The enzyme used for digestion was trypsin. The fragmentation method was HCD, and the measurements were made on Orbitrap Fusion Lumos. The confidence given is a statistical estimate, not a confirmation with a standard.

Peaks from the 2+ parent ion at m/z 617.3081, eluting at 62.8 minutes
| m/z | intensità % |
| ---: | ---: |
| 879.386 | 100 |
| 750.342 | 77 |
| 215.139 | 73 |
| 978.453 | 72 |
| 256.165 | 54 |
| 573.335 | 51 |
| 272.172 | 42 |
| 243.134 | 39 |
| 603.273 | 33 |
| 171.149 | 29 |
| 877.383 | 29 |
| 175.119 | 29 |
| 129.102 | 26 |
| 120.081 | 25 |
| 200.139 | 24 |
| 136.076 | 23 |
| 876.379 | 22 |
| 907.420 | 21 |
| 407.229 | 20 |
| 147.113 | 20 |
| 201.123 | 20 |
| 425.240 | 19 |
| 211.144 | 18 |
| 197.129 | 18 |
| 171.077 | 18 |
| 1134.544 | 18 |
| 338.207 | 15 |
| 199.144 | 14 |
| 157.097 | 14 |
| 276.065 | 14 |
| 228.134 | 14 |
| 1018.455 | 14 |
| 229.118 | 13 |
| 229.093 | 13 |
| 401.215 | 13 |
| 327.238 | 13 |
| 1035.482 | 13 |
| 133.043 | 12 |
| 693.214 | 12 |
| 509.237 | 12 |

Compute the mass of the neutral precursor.
The value is 1232.602 Da, the product of (m/z − 1.00728) and 2.

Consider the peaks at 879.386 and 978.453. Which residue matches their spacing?
The gap comes to 99.067. The residue that fits is valine (V), residue mass 99.068.

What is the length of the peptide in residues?
It contains 11 residues.

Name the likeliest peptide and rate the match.
1) VGVVQ(+0.98)FSDEPR | 99%

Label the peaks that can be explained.
120.08 Imm-F, 129.10 a2, 157.10 b2, 171.15 int. VV-CO, 175.12 y1, 199.14 int. VV, 201.12 int. VQ(+0.98)-CO, 229.12 int. VQ(+0.98), 256.17 b3, 272.17 y2, 401.22 y3, 603.27 y5, 750.34 y6, 879.39 y7, 978.45 y8, 1134.54 y10